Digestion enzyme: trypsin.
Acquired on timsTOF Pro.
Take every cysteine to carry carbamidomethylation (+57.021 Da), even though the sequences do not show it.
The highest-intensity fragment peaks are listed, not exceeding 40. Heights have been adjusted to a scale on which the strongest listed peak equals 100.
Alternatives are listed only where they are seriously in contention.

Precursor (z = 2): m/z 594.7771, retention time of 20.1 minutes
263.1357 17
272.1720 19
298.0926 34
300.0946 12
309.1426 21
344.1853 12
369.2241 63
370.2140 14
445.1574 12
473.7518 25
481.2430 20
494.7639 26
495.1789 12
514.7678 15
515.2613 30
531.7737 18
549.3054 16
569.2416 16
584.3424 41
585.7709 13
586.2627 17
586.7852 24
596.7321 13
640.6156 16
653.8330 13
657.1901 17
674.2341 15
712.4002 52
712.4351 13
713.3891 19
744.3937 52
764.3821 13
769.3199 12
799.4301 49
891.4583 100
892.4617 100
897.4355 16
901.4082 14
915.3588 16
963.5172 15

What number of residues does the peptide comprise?
9 residues in total.

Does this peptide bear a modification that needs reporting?
The answer is no.

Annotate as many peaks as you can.
892.46 is y7 13C | 891.46 is y7 | 744.39 is y6 | 298.09 is b2 | 586.26 is p-NH3++ | 657.19 is b5-NH3 | 915.36 is b7 | 514.77 is y8++ | 674.23 is b5 | 585.77 is p-H2O++ | 445.16 is b3

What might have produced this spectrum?
CHFDNQLVR
Estimated probability: 95%
Next best: none

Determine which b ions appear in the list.
b2, b3, b5 and b7.

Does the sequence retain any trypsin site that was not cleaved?
No missed sites.

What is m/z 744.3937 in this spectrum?
The ion observed at m/z 744.3937 is y6. It represents the last 6 residues (DNQLVR), charge 1+.

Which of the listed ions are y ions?
y6, y7 and y8.